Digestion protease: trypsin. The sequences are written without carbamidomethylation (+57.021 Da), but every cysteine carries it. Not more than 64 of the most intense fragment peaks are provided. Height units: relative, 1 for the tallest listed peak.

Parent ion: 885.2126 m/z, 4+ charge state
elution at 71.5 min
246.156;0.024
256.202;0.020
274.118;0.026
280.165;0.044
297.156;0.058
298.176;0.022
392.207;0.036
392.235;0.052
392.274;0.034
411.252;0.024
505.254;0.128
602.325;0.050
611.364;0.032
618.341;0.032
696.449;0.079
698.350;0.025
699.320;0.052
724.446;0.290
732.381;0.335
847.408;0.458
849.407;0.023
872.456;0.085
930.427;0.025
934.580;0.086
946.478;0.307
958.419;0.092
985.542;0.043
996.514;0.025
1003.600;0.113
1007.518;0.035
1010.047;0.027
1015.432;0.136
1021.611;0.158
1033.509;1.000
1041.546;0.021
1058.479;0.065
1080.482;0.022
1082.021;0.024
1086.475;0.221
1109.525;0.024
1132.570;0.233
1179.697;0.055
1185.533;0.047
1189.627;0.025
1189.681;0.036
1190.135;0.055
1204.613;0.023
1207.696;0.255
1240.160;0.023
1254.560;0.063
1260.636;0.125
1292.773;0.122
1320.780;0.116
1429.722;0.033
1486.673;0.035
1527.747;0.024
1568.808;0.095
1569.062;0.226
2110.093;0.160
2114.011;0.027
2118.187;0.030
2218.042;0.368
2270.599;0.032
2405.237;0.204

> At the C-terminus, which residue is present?
Arginine, written R.

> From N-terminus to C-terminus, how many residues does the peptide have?
It has 33 residues.

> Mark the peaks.
246.16 y2+, 505.25 y4+, 618.34 y5+, 732.38 y6+, 847.41 y7+, 946.48 y8+, 1033.51 y9+, 1132.57 y10+, 1260.64 y12+, 2218.04 y21+, 1109.53 y21++, 611.36 b6+, 724.45 b7+, 411.25 b8++, 934.58 b9+, 1021.61 b10+, 1207.70 b11+, 1320.78 b12+, 2110.09 b19+, 1003.60 b10-H2O+, 1189.68 b11-H2O+, 696.45 a7+, 1179.70 a11+, 274.12 int SW, 280.17 int PLS-H2O, 297.16 int PAGA, 298.18 int PLS

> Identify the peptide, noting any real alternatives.
- VGRGLQIPLSWIPGRDGFCPAGAVSVDNICVAR 99%

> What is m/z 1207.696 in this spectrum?
The peak at m/z 1207.696 is assigned to b11+, which represents the first 11 residues (VGRGLQIPLSW), charge 1+.